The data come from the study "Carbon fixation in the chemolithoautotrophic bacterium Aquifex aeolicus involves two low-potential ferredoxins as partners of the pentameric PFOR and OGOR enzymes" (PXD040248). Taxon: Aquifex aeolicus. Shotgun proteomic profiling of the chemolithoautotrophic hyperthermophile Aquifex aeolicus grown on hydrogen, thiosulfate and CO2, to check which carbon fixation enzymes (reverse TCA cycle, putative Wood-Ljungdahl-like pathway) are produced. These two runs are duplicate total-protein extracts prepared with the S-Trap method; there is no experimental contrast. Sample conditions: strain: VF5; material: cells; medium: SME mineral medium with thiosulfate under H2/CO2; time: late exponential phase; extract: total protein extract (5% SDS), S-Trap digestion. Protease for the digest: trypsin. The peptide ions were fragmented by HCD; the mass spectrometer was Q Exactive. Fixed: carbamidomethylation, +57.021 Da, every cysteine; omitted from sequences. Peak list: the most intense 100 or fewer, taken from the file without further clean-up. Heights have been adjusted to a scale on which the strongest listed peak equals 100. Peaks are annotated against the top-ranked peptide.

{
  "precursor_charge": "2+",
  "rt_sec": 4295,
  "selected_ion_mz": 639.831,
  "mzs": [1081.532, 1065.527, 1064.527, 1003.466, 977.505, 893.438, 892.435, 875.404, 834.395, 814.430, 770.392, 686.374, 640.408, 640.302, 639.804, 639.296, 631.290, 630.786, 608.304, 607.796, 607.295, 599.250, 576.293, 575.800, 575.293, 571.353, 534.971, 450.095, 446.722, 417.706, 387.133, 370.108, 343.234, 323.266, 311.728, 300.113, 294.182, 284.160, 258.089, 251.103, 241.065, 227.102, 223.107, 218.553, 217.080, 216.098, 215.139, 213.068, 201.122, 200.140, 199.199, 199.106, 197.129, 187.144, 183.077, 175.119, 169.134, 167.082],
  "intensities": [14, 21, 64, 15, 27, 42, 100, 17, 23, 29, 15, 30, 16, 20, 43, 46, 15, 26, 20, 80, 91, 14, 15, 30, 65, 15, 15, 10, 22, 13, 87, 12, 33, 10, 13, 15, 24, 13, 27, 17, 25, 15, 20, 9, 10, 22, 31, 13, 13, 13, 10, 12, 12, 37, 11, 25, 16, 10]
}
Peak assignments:
y3 343.23
y6 686.37
y7 814.43
y8 977.51
y9 1064.53
b2 215.14
b2-18 197.13
b3-18 284.16
a2 187.14
y9 13C 1065.53
Top candidate: LTSYQDVEPVK
Estimated probability: 0.99
Monoisotopic mass: 1277.6503 Da
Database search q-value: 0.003
Taxon: Aquifex aeolicus
Precursor neutral mass: 1277.647 Da
Cleavage: one end was not made by the enzyme
Order taken from the database: L1-T2, D6-E8, P9-K11